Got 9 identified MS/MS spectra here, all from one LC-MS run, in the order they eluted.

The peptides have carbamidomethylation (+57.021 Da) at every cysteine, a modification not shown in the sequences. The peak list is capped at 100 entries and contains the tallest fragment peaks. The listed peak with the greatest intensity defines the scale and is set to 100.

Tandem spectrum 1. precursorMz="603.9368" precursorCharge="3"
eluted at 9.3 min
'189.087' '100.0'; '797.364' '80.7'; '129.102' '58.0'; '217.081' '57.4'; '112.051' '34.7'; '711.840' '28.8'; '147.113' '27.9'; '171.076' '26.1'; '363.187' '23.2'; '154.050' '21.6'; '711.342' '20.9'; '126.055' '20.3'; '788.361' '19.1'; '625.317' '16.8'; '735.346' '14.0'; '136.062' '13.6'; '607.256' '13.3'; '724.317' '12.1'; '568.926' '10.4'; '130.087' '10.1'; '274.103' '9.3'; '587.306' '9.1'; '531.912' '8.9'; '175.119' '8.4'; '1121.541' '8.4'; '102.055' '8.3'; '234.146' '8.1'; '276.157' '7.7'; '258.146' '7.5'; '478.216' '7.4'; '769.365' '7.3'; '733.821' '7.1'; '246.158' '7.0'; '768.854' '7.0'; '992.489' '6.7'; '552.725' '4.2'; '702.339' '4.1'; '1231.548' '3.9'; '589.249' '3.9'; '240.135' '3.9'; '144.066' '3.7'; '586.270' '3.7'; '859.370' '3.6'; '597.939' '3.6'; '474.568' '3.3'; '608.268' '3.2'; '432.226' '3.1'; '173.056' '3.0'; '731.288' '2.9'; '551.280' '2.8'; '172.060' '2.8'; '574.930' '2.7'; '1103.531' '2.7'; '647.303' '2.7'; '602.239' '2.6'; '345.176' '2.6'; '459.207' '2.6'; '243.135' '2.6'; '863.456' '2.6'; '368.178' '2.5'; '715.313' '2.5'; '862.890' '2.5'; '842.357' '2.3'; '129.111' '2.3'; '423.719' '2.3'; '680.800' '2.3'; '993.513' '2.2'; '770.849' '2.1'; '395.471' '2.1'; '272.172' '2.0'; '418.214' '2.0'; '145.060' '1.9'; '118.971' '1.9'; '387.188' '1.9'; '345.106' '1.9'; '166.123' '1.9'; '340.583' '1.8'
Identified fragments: 189.09 a2, 797.36 y14 2+, 129.10 y1-H2O, 217.08 b2, 711.84 y12 2+ 13C, 147.11 y1, 363.19 y3, 711.34 y12 2+, 788.36 y14-H2O 2+, 625.32 y10 2+, 735.35 y6, 607.26 y5, 724.32 b13 2+, 130.09 y1-NH3, 274.10 b3, 531.91 y14 3+, 1121.54 y9, 102.06 Imm-E, 276.16 y2, 258.15 y2-H2O, 478.22 y4, 768.85 y13 2+, 992.49 y8, 702.34 y12-H2O 2+, 589.25 y5-H2O, 597.94 p-H2O 3+, 432.23 y7 2+, 173.06 GD internal, 574.93 y15 3+, 1103.53 y9-H2O, 345.18 y3-H2O, 863.46 y7, 368.18 y6 2+, 715.31 b13-H2O 2+, 423.72 y7-NH3 2+, 145.06 GD-CO internal, 387.19 KEE internal, 345.11 GDGD internal
Proposed peptides:
* SEGDGDKEEKKEDSEK - almost certain

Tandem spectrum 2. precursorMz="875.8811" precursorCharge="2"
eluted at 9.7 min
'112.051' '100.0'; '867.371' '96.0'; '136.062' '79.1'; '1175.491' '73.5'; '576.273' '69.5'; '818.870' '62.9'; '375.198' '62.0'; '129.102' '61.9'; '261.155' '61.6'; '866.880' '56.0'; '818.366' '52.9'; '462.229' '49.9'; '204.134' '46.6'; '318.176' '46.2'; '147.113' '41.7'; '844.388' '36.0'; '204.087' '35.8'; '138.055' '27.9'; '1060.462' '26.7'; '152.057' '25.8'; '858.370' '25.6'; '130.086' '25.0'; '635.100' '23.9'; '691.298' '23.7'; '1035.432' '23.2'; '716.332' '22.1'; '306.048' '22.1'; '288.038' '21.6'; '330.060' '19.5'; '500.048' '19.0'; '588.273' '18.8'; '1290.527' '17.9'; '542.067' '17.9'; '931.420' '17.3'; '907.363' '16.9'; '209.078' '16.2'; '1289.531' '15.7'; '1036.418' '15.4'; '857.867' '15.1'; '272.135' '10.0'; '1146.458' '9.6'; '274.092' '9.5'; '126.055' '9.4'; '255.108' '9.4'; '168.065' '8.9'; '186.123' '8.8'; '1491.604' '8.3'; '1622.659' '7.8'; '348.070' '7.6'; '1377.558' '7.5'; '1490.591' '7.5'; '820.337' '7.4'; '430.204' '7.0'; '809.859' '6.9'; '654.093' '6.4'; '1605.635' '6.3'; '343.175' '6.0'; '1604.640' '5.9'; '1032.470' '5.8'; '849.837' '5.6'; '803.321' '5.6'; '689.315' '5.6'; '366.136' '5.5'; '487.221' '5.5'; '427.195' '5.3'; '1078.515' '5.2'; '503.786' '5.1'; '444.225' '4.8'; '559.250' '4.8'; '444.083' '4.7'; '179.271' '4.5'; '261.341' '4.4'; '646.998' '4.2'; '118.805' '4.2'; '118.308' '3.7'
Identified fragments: 867.37 p-NH3 2+, 1175.49 b12, 576.27 y7, 818.87 y18 2+ 13C, 375.20 y5, 129.10 y1-H2O, 261.16 y3, 866.88 p-H2O 2+, 818.37 y18 2+, 462.23 y6, 204.13 y2, 318.18 y4, 147.11 y1, 844.39 b9, 1060.46 b11, 130.09 y1-NH3, 691.30 y8, 1035.43 y12, 716.33 b7, 588.27 b6, 1290.53 b13 13C, 931.42 b10, 907.36 y10, 1289.53 b13, 272.14 b2, 1146.46 y13-NH3, 255.11 b2-NH3, 186.12 y2-H2O, 1491.60 b16 13C, 1490.59 b16, 820.34 y9, 430.20 b4, 809.86 y18-NH3 2+, 1605.64 b18 13C, 343.18 b3, 1604.64 b18, 1032.47 a11, 803.32 y9-NH3, 487.22 b5, 444.23 y6-H2O, 559.25 y7-NH3
Proposed peptides:
* DRASGTQGASEDNSGGGGK - almost certain

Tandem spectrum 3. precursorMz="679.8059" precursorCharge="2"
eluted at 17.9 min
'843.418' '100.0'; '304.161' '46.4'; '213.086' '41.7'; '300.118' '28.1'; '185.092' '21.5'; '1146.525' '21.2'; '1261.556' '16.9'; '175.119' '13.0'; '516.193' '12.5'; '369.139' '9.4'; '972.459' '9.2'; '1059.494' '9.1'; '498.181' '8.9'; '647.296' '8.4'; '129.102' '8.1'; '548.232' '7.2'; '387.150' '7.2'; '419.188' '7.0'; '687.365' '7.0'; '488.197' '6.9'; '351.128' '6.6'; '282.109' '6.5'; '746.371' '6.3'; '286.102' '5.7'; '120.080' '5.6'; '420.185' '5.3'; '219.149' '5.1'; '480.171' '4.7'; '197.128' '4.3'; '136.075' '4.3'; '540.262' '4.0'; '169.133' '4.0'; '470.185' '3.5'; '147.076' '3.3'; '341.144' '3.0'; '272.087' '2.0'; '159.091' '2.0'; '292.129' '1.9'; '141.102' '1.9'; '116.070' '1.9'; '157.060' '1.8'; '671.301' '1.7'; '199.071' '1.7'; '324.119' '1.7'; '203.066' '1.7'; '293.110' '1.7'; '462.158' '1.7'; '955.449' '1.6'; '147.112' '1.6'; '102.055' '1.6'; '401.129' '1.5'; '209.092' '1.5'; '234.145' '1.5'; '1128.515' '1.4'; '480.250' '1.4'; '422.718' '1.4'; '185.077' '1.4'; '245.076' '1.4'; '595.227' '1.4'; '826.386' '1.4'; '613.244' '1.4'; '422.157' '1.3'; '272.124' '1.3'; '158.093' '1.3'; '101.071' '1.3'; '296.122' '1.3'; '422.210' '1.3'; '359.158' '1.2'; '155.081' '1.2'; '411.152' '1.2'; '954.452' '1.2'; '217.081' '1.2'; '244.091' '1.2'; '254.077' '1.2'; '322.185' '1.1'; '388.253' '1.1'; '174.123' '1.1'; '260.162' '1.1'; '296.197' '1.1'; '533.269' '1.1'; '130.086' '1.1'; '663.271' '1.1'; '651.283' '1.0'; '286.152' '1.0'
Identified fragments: 843.42 y7, 304.16 y2, 213.09 b2, 300.12 b3, 185.09 a2, 1146.53 y10, 1261.56 y11, 175.12 y1, 516.19 b5, 369.14 b4-H2O, 972.46 y8, 1059.49 y9, 498.18 b5-H2O, 647.30 y5, 548.23 y4, 387.15 b4, 419.19 y3, 488.20 a5, 282.11 b3-H2O, 746.37 y6, 197.13 PV internal, 540.26 PVVED internal, 169.13 PV-CO internal, 199.07 SE-H2O internal, 203.07 DS internal, 102.06 Imm-E, 1128.52 y10-H2O, 245.08 ED internal, 826.39 y7-NH3, 613.24 b6, 272.12 a3, 158.09 y1-NH3, 422.21 y7 2+, 359.16 a4, 954.45 y8-H2O, 217.08 SE internal, 296.20 PVV internal, 286.15 y2-H2O
Proposed peptides:
* PDSSEPVVEDER - almost certain

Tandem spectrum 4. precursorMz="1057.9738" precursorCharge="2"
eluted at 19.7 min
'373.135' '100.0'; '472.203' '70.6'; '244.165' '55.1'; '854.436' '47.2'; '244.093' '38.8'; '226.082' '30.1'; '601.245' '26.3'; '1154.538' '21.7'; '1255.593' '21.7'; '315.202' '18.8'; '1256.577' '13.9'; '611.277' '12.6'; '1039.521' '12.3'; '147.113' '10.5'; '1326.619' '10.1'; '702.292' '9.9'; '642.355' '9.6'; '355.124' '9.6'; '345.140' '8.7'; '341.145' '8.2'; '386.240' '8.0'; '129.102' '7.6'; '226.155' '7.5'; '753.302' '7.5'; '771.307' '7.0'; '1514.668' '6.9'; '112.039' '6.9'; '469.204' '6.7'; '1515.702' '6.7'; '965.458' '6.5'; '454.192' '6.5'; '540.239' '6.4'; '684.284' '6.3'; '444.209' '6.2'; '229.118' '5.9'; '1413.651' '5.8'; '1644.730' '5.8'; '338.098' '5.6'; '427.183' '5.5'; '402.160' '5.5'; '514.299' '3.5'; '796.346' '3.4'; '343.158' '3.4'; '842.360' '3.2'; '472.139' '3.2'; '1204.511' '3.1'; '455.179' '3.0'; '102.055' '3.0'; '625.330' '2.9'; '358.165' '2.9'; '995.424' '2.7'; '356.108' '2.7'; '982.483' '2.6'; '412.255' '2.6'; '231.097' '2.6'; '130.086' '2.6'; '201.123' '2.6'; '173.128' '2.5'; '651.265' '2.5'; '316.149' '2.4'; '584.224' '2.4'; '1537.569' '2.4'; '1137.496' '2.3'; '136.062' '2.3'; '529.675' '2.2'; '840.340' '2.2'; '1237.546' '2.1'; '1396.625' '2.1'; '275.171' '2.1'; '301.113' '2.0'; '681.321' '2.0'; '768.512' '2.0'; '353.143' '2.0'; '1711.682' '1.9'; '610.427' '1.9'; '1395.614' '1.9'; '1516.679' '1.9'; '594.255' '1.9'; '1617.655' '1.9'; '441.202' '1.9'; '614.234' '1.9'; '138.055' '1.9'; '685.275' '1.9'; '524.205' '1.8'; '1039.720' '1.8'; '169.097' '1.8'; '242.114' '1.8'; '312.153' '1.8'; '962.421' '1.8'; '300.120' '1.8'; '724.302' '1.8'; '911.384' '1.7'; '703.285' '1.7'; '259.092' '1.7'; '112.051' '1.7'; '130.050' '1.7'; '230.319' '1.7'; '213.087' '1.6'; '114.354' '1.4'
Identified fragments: 472.20 NEVE internal, 244.17 y2, 854.44 y8, 315.20 y3, 611.28 PDQQAA internal, 1039.52 y10, 147.11 y1, 642.36 y6, 341.15 QPD internal, 386.24 y4, 129.10 y1-H2O, 226.16 y2-H2O, 469.20 QPDQ internal, 965.46 y9-NH3, 540.24 PDQQA internal, 514.30 y5, 343.16 NEV internal, 102.06 Imm-E, 625.33 y6-NH3, 982.48 y9, 130.09 y1-NH3, 584.22 b5-H2O, 685.28 b6-H2O, 962.42 b9, 703.29 b6
Proposed peptides:
* (carb)-SNEVETSATNGQPDQQAAPK - highly likely

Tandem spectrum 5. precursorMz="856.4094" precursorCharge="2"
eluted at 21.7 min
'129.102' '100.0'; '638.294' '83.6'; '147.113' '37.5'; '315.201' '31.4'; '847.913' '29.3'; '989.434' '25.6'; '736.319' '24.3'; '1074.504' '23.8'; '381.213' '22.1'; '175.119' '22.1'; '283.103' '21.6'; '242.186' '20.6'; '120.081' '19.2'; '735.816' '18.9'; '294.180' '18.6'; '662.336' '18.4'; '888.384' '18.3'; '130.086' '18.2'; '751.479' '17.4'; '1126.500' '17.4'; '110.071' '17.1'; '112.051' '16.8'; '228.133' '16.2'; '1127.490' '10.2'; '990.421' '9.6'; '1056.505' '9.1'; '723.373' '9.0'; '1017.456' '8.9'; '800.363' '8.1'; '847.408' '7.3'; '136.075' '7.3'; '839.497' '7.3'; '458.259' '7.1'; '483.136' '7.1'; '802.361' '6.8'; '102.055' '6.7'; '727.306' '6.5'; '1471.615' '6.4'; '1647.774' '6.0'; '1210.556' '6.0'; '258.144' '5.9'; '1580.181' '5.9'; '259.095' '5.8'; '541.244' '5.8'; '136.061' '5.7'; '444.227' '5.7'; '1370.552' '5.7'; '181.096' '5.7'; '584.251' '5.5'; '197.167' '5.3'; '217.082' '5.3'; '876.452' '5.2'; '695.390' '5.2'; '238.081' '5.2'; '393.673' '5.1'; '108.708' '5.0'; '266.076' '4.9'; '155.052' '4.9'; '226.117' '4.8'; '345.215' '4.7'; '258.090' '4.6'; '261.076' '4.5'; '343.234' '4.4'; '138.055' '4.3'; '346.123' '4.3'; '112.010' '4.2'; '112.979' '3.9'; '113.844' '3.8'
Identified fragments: 129.10 y1-H2O, 638.29 y5, 147.11 y1, 989.43 y8, 736.32 y12 2+ 13C, 1074.50 b9, 381.21 y3, 242.19 b2, 120.08 Imm-F, 735.82 y12 2+, 294.18 y2, 888.38 y7, 130.09 y1-NH3, 1126.50 y9, 110.07 Imm-H, 1056.51 b9-H2O, 723.37 b6, 847.41 p-H2O 2+, 136.08 Imm-Y, 458.26 b4, 727.31 y12-NH3 2+, 541.24 y4, 217.08 TD internal, 258.09 PC internal, 343.23 b3
Proposed peptides:
* LKTDQHTSYPCSFK - almost certain

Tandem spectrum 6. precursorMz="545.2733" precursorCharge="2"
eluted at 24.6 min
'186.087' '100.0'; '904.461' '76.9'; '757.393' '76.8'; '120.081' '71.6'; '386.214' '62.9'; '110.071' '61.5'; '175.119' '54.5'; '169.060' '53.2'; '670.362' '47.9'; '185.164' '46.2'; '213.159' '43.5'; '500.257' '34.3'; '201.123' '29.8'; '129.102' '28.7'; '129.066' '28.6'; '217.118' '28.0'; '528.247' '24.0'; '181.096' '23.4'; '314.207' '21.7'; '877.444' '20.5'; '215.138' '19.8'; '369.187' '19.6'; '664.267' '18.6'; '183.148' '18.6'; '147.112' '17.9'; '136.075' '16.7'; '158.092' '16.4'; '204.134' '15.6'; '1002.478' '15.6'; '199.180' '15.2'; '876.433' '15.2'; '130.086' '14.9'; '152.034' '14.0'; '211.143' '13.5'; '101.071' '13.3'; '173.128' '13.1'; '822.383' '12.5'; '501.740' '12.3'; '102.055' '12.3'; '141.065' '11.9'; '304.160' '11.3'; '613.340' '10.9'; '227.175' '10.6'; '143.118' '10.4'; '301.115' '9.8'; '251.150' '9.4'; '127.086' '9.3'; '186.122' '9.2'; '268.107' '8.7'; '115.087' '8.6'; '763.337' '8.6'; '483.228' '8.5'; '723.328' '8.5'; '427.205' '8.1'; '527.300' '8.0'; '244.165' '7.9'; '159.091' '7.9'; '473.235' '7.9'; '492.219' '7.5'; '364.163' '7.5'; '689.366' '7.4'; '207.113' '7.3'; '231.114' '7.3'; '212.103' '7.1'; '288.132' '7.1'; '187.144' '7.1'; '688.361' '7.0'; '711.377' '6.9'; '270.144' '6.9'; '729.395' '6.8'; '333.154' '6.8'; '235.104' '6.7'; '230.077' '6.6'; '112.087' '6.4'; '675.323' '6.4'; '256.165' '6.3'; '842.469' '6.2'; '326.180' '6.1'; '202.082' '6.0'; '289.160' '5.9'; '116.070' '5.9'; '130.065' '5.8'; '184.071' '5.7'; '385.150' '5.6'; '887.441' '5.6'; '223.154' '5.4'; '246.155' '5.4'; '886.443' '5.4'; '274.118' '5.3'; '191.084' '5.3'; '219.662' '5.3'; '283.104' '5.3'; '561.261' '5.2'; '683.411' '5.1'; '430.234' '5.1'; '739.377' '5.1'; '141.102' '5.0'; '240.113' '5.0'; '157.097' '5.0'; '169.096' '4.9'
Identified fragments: 186.09 b2, 904.46 y9, 757.39 y8, 120.08 Imm-F, 386.21 y4, 175.12 y1, 169.06 b2-NH3, 670.36 y7, 500.26 y5, 369.19 y4-NH3, 158.09 a2, 101.07 Imm-Q, 613.34 y6, 483.23 y5-NH3, 212.10 PGG internal, 333.15 b3, 112.09 Imm-R-NH3, 289.16 y3, 887.44 y9-NH3, 886.44 y9-H2O, 739.38 y8-H2O
Proposed peptides:
* GQFSGLNPGGR - almost certain

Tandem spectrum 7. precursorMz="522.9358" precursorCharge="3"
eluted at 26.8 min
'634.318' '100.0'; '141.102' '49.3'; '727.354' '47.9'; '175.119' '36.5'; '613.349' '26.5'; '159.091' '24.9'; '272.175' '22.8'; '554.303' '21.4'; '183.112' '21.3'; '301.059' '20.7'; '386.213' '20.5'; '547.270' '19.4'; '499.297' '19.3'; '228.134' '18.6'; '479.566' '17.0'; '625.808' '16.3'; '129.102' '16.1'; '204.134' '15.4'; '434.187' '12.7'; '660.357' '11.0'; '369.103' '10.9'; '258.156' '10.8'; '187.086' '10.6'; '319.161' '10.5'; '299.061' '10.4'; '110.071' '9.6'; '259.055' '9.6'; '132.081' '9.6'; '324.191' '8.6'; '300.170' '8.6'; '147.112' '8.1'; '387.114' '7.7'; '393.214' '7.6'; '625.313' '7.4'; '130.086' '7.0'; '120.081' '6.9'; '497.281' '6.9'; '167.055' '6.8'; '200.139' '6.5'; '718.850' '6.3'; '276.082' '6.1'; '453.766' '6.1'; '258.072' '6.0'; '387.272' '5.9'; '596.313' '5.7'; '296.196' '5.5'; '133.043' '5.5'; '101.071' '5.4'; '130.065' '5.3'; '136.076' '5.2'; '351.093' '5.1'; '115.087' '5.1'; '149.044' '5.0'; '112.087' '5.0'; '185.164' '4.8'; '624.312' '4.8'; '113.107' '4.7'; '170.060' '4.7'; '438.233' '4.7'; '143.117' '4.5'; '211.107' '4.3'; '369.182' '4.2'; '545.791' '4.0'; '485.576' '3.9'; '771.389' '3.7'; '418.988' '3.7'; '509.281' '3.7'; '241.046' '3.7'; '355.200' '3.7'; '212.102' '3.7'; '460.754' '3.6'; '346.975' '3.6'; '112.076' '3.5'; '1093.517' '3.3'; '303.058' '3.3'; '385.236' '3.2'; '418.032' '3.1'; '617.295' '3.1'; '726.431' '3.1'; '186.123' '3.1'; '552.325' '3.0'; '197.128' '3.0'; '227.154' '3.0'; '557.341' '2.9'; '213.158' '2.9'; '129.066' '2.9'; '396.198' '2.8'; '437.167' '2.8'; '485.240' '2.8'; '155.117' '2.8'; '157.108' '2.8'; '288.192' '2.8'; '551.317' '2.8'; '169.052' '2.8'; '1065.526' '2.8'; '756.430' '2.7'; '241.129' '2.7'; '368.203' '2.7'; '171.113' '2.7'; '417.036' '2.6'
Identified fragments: 634.32 y10 2+, 727.35 y11 2+, 175.12 y1, 159.09 Imm-W, 272.18 a2, 554.30 y9 2+, 625.81 y10-NH3 2+, 110.07 Imm-H, 300.17 b2, 625.31 y10-H2O 2+, 497.28 y8 2+, 718.85 y11-NH3 2+, 453.77 y7 2+, 387.27 y3, 133.04 Imm-C(cam), 112.09 Imm-R-NH3, 545.79 y9-NH3 2+, 485.58 y11 3+ 13C, 385.24 y6 2+, 485.24 y11 3+, 157.11 y1-H2O
Proposed peptides:
* LWCNSHRPELVR - almost certain

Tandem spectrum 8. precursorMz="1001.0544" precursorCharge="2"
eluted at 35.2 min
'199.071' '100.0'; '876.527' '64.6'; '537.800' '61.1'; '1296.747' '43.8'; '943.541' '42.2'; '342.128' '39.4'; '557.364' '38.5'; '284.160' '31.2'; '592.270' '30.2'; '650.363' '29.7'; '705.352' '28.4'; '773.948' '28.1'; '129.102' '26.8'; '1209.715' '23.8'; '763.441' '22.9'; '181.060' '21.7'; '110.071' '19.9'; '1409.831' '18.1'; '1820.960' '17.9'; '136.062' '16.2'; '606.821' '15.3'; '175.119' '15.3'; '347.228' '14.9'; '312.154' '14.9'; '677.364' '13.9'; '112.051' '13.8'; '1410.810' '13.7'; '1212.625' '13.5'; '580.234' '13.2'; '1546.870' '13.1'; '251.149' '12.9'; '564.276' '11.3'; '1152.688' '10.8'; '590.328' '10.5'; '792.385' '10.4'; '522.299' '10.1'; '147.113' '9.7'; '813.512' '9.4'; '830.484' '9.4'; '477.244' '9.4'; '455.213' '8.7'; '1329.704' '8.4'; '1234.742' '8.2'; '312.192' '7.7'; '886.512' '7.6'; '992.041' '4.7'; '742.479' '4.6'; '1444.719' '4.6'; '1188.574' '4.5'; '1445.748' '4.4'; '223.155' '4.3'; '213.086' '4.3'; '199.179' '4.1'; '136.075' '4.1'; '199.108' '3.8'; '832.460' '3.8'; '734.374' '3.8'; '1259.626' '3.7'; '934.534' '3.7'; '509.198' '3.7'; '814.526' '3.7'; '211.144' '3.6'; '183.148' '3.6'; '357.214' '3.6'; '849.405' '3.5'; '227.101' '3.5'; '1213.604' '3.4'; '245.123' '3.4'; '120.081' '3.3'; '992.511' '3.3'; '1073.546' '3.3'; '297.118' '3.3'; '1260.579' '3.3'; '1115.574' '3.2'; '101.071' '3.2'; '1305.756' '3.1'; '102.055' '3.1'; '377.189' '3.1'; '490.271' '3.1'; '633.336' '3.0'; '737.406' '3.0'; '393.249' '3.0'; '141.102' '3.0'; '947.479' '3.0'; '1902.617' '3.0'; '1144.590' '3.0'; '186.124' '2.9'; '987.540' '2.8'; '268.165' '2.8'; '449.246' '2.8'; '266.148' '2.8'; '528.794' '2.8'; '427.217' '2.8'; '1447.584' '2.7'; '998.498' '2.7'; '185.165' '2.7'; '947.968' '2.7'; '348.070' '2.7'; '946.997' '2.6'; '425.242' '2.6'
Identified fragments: 1296.75 y13, 943.54 y18 2+, 342.13 b3, 557.36 y5, 592.27 b5, 705.35 b6, 773.95 y15 2+, 129.10 y1-H2O, 1209.72 y12, 110.07 Imm-H, 1409.83 y14, 347.23 y3, 1546.87 y15, 564.28 a5, 1152.69 y11, 590.33 PEIHL internal, 792.39 b7, 147.11 y1, 813.51 y8, 830.48 y16 2+, 477.24 PEIH internal, 455.21 b4, 312.19 PIT internal, 886.51 y17-NH3 2+, 992.04 p-H2O 2+, 742.48 y7, 1444.72 b14, 1188.57 b11, 213.09 b2, 1259.63 b12, 934.53 y18-H2O 2+, 849.41 b8, 102.06 Imm-E, 268.17 GPL internal, 427.22 a4
Proposed peptides:
* DPEIHLSGPLEAGKPITVK - almost certain

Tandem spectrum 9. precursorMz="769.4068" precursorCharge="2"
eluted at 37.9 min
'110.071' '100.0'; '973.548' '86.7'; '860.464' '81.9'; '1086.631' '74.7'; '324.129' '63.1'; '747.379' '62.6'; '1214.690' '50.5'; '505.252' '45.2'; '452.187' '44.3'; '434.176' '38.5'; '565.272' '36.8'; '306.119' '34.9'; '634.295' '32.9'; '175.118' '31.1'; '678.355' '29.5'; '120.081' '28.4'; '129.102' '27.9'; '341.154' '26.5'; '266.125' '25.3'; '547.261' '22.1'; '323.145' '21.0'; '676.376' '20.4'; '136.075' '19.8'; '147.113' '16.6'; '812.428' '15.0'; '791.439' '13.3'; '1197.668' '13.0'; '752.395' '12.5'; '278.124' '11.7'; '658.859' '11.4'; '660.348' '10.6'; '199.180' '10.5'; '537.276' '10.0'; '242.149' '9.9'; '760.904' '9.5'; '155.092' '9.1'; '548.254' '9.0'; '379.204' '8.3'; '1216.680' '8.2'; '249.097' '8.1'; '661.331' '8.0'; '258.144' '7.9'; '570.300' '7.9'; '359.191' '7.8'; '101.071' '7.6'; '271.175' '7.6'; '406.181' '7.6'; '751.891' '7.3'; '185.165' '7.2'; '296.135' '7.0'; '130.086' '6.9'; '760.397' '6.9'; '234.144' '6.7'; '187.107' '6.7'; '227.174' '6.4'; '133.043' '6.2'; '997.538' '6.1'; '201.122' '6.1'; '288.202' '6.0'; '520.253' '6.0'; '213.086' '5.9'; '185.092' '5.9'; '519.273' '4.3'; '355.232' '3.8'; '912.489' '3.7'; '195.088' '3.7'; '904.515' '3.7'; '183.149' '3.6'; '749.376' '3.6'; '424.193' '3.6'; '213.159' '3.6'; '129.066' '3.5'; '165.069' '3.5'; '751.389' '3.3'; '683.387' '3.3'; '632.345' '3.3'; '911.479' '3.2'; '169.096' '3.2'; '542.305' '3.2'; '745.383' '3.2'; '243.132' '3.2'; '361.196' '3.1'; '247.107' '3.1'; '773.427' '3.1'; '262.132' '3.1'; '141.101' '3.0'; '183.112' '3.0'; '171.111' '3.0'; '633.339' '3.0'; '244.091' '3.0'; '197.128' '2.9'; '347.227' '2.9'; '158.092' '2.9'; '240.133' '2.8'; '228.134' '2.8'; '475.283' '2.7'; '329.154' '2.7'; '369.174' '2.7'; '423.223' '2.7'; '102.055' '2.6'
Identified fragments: 110.07 Imm-H, 973.55 y8, 860.46 y7, 1086.63 y9, 324.13 b3, 747.38 y6, 1214.69 y10, 505.25 y4, 452.19 b4, 434.18 b4-H2O, 565.27 b5, 306.12 b3-H2O, 634.30 y5, 175.12 y1, 678.36 b6, 266.13 HQ internal, 547.26 b5-H2O, 323.15 GHQ internal, 676.38 y11 2+, 791.44 b7, 1197.67 y10-NH3, 660.35 b6-H2O, 199.18 LL-CO internal, 537.28 a5, 242.15 QL internal, 760.90 p-H2O 2+ 13C, 661.33 b6-NH3, 101.07 Imm-Q, 271.18 y2-NH3, 296.14 a3, 760.40 p-H2O 2+, 227.17 LL internal, 133.04 Imm-C(cam), 288.20 y2, 355.23 QLL internal, 195.09 GH internal, 904.52 b8, 424.19 a4, 243.13 LE internal, 773.43 b7-H2O, 158.09 y1-NH3, 102.06 a1
Proposed peptides:
* EGHQLLLLEGCIR - almost certain

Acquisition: Material from Homo sapiens was analysed. Experimental condition: run type: fraction series; strain: MHCC97H; material: cells; health: hepatocellular carcinoma; method: Q Exactive, data-dependent LC-MS/MS. Which fragmentation method? HCD.